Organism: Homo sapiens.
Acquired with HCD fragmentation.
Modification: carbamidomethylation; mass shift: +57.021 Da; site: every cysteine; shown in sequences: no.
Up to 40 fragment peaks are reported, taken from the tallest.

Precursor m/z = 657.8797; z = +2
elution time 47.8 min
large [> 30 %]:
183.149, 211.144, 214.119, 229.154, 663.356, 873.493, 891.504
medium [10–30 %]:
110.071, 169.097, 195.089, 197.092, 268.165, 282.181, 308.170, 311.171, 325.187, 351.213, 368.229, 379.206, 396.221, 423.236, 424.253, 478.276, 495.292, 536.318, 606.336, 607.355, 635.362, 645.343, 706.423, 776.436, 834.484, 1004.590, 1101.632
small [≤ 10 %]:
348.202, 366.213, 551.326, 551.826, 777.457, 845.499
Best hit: VNPLGGAVALGHPL, probability 99%
PTMs: none; Formula: C60H99N17O16; Precursor error: -0.5 ppm; Matched intensity: 64%; Measured neutral mass: 1313.745 Da; Order not fixed by the main ion series: V1-N2, P13-L14
Peak assignments: y10 at 891.504 | y2 at 229.154 | b2 at 214.119 | y2-H2O at 211.144 | y6 at 607.355 | internal-ALGH at 379.206 | y4 at 423.236 | b2-NH3 at 197.092 | internal-PLGGA at 396.221 | y5 at 536.318 | y11 at 1004.590 | b3 at 311.171 | y9 at 834.484 | internal-PLG at 268.165 | y7 at 706.423 | internal-NPL at 325.187 | imm(H) at 110.071 | internal-LGH at 308.170 | b4 at 424.253 | internal-PLGGAV at 495.292 | y12 at 1101.632 | internal-GH at 195.089 | y8 at 777.457 | y12++ M+1 at 551.826 | y3-H2O at 348.202 | y12++ at 551.326 | y3 at 366.213